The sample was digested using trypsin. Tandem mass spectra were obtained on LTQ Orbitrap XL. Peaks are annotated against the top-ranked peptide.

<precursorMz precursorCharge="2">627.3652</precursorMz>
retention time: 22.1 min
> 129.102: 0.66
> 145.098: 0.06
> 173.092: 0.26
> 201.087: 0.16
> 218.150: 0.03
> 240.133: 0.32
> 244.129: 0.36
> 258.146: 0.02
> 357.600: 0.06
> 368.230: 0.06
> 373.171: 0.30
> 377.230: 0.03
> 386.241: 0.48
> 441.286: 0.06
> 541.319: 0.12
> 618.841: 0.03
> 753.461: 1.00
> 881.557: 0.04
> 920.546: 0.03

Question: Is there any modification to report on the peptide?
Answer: No, none.

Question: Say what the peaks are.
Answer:
- y(2), 218.150
- y(4), 386.241
- y(8), 753.461
- y(8)++, 377.230
- y(9), 881.557
- y(9)++, 441.286
- y(11)++, 541.319
- b(2), 173.092
- b(3), 244.129
- b(4), 373.171
- y(1)-H2O, 129.102
- y(4)-H2O, 368.230
- a(2), 145.098
- precursor-NH3++, 618.841
- internal AE, 201.087
- internal PAA, 240.133
- internal EK, 258.146

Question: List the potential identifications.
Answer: {"TAAEKPAAKPAAK": "confident, 99%"}

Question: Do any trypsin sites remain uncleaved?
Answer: The peptide contains none.

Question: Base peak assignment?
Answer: The ion at m/z 753.461 is y(8), corresponding to the last 8 residues (PAAKPAAK), charge 1+.

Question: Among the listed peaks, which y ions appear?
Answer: y2, y4, y8, y9 and y11.

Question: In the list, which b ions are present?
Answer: b2, b3 and b4.